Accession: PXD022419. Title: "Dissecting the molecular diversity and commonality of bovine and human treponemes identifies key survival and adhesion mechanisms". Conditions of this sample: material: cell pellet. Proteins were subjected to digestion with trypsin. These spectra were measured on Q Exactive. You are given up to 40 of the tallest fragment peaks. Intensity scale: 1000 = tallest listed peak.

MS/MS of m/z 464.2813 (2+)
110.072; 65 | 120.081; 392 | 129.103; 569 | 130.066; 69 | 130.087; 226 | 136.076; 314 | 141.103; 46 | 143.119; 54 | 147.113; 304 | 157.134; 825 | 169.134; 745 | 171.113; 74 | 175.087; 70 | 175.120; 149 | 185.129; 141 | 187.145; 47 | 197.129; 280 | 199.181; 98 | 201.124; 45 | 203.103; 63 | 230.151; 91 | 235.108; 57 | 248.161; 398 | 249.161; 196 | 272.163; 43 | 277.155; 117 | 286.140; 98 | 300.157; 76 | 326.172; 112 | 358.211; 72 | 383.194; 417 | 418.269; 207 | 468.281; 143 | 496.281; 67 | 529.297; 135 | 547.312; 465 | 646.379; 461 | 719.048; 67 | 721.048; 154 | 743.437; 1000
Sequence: ALPVEGITK (prob. 0.99)
Mods: none
Matched intensity: 76%
Bonds covered: 6 of 8
Protein: Flagellar filament outer layer protein FlaA (FUT82_03555, A0A0B7GZY4)
Neutral mass: 926.548 Da
Assignments: 129.103 = y1-H2O, 130.087 = y1-NH3, 143.119 = internal-GI-CO, 147.113 = y1, 157.134 = a2, 169.134 = internal-PV-CO, 171.113 = internal-GI, 185.129 = b2, 197.129 = internal-PV, 201.124 = y4-NH3^2+, 230.151 = y2-H2O, 248.161 = y2, 272.163 = internal-GIT, 286.140 = internal-VEG, 300.157 = internal-EGI, 326.172 = internal-PVE, 383.194 = internal-PVEG, 418.269 = y4, 496.281 = internal-PVEGI, 529.297 = y5-H2O, 547.312 = y5, 646.379 = y6, 743.437 = y7